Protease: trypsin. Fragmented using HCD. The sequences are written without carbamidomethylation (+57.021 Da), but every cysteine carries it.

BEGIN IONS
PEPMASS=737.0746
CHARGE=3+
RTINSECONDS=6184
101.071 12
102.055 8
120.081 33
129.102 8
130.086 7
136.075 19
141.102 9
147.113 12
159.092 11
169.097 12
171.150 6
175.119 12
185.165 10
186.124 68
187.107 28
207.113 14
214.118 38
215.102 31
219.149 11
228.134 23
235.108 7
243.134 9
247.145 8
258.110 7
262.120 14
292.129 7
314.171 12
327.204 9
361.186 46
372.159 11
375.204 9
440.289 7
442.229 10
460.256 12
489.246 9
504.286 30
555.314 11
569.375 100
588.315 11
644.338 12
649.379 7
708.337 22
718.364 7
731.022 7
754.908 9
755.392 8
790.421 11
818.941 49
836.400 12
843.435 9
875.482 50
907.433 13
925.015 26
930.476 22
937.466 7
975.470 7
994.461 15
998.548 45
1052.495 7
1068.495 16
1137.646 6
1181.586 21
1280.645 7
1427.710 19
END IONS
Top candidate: NVFVIGATNRPDQIDPAILR
Chance of being right: 65%
Competing matches: NVFVIGATNRPDQIDPALLR - 25%
Peak annotations (best match): 101.071 -> imm(Q); 120.081 -> imm(F); 141.102 -> int(PA-CO); 169.097 -> int(PA); 175.119 -> y1; 186.124 -> a2; 214.118 -> b2; 219.149 -> int(VF-CO); 247.145 -> int(VF); 361.186 -> b3; 460.256 -> b4; 569.375 -> y5; 754.908 -> y13++; 790.421 -> y14++; 818.941 -> y15++; 875.482 -> y16++; 925.015 -> y17++; 998.548 -> y18++